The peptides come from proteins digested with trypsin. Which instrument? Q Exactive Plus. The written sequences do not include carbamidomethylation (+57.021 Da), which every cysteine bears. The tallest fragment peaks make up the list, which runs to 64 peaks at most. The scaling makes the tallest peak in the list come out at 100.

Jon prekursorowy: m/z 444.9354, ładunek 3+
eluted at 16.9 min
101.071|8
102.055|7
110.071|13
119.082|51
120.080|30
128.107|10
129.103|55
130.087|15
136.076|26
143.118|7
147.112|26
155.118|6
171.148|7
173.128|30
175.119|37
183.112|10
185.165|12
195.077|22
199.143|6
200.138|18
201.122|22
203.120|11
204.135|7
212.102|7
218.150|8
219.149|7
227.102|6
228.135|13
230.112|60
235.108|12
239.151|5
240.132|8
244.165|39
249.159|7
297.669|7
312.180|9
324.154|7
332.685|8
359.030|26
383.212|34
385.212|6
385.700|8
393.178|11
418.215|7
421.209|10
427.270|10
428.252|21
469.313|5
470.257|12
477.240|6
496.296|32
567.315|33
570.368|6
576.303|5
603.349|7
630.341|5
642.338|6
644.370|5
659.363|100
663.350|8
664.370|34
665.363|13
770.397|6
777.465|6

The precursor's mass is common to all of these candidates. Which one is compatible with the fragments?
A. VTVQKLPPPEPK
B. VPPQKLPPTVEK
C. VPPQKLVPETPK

(A)
Count of matched b and y ions: 9 for A, 1 for B and 2 for C.

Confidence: confident, 99%
Ion assignments: 129.103 y1-H2O, 244.165 y2, 664.370 y6, 567.315 y5, 173.128 a2, 147.112 y1, 201.122 b2, 428.252 b4, 130.087 y1-NH3, 470.257 y4, 421.209 internal-PPPE, 183.112 b2-H2O, 332.685 y6++, 101.071 imm(Q), 324.154 internal-PPE, 102.055 imm(E), 777.465 y7, 469.313 internal-VQKL